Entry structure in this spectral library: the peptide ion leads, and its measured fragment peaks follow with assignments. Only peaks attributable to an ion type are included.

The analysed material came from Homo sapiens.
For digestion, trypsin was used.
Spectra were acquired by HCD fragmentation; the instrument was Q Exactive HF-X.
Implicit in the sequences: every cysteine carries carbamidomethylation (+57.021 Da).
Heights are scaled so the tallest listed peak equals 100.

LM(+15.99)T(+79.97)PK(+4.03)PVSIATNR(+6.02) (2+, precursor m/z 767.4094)
    230.180 (rel. int. 16) "int. PK(+4.03)"
    261.127 (rel. int. 16) "b2"
    344.165 (rel. int. 12) "b3-H3PO4"
    378.141 (rel. int. 5) "b3-CH4SO"
    432.253 (rel. int. 5) "y8^2+"
    442.141 (rel. int. 14) "b3"
    467.272 (rel. int. 3) "y4"
    546.842 (rel. int. 12) "y10^2+"
    573.339 (rel. int. 4) "b5-H3PO4"
    580.354 (rel. int. 6) "y5"
    588.361 (rel. int. 49) "y11-H3PO4^2+"
    667.383 (rel. int. 11) "y6"
    671.315 (rel. int. 6) "b5"
    718.421 (rel. int. 55) "parent-H3PO4^2+"
    735.412 (rel. int. 66) "parent-CH4SO^2+"
    863.506 (rel. int. 100) "y8"
    995.623 (rel. int. 4) "y9"
    1092.680 (rel. int. 41) "y10"
    1175.710 (rel. int. 7) "y11-H3PO4"
Assignment confidence: confident

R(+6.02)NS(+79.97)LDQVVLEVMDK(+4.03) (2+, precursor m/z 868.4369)
    243.134 (rel. int. 5) "int. LE"
    266.166 (rel. int. 15) "y2"
    277.172 (rel. int. 5) "b2"
    346.193 (rel. int. 4) "b3-H3PO4"
    397.205 (rel. int. 17) "y3"
    459.275 (rel. int. 5) "b4-H3PO4"
    496.275 (rel. int. 14) "y4"
    499.742 (rel. int. 5) "b8^2+"
    571.816 (rel. int. 4) "b10-H3PO4^2+"
    574.302 (rel. int. 6) "b5-H3PO4"
    625.315 (rel. int. 8) "y5"
    672.285 (rel. int. 5) "b5"
    738.409 (rel. int. 9) "y6"
    801.435 (rel. int. 8) "b7-H3PO4"
    819.449 (rel. int. 100) "parent-H3PO4^2+"
    859.926 (rel. int. 6) "parent-NH3^2+"
    899.403 (rel. int. 9) "b7"
    900.493 (rel. int. 5) "b8-H3PO4"
    998.474 (rel. int. 13) "b8"
    1013.574 (rel. int. 5) "b9-H3PO4"
    1111.549 (rel. int. 5) "b9"
    1142.634 (rel. int. 8) "b10-H3PO4"
    1240.602 (rel. int. 10) "b10"
    1339.659 (rel. int. 6) "b11"
    1372.724 (rel. int. 5) "b12-H3PO4"
    1487.759 (rel. int. 7) "b13-H3PO4"
Assignment confidence: confident

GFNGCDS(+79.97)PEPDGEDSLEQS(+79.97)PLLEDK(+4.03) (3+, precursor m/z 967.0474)
    205.098 (rel. int. 17) "b2"
    211.144 (rel. int. 13) "int. PL"
    213.087 (rel. int. 13) "int. PD"
    227.103 (rel. int. 15) "int. PE"
    262.118 (rel. int. 12) "int. FN"
    266.166 (rel. int. 71) "y2"
    270.110 (rel. int. 13) "int. PDG"
    377.197 (rel. int. 55) "y3-H2O"
    395.208 (rel. int. 59) "y3"
    399.153 (rel. int. 25) "int. EPDG"
    508.291 (rel. int. 73) "y4"
    514.180 (rel. int. 29) "int. PDGED"
    601.211 (rel. int. 15) "int. PDGEDS"
    621.374 (rel. int. 15) "y5"
    718.428 (rel. int. 100) "y6"
    787.443 (rel. int. 34) "y7-H3PO4"
    879.432 (rel. int. 24) "y16-H3PO4^2+"
    885.435 (rel. int. 30) "y7"
    946.336 (rel. int. 58) "b9-H3PO4"
    995.487 (rel. int. 13) "y8-H2O"
    996.461 (rel. int. 38) "y8-NH3"
    1044.314 (rel. int. 21) "b9"
    1044.554 (rel. int. 32) "y9-H3PO4"
    1124.518 (rel. int. 43) "y9-H2O"
    1255.610 (rel. int. 14) "y10"
    1342.649 (rel. int. 16) "y11"
    1359.692 (rel. int. 14) "y12-H3PO4"
    1626.500 (rel. int. 19) "b15-H2O"
Assignment confidence: confident

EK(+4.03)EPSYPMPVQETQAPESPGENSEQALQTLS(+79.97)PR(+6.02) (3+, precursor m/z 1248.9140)
    227.103 (rel. int. 11) "int. EP"
    244.159 (rel. int. 11) "b2-H2O"
    278.192 (rel. int. 100) "y2"
    314.134 (rel. int. 21) "int. EPS"
    347.214 (rel. int. 13) "y3-H3PO4"
    391.213 (rel. int. 11) "b3"
    445.192 (rel. int. 32) "y3"
    460.297 (rel. int. 16) "y4-H3PO4"
    561.345 (rel. int. 30) "y5-H3PO4"
    659.322 (rel. int. 31) "y5"
    683.336 (rel. int. 10) "int. PVQETQ"
    689.404 (rel. int. 13) "y6-H3PO4"
    720.350 (rel. int. 25) "b6-H2O"
    738.363 (rel. int. 26) "b6"
    770.358 (rel. int. 25) "y6-NH3"
    802.495 (rel. int. 17) "y7-H3PO4"
    807.913 (rel. int. 45) "y15-H3PO4^2+"
    856.901 (rel. int. 42) "y15^2+"
    948.444 (rel. int. 22) "b8-H2O"
    966.456 (rel. int. 35) "b8"
    971.504 (rel. int. 18) "y8"
    999.995 (rel. int. 11) "y19-H3PO4^2+"
    1001.580 (rel. int. 11) "y9-H3PO4"
    1004.947 (rel. int. 10) "y18-NH3^2+"
    1013.465 (rel. int. 41) "y18^2+"
    1048.978 (rel. int. 11) "y19^2+"
    1082.535 (rel. int. 13) "y9-NH3"
    1144.567 (rel. int. 12) "b10-H2O"
    1162.578 (rel. int. 16) "b10"
    1315.638 (rel. int. 10) "y11"
    1331.702 (rel. int. 18) "y12-H3PO4"
    1614.819 (rel. int. 45) "y15-H3PO4"
    1712.797 (rel. int. 51) "y15"
    1719.820 (rel. int. 62) "b15"
    1945.907 (rel. int. 13) "b17"
    2025.938 (rel. int. 38) "y18"
    2032.955 (rel. int. 16) "b18"
Assignment confidence: confident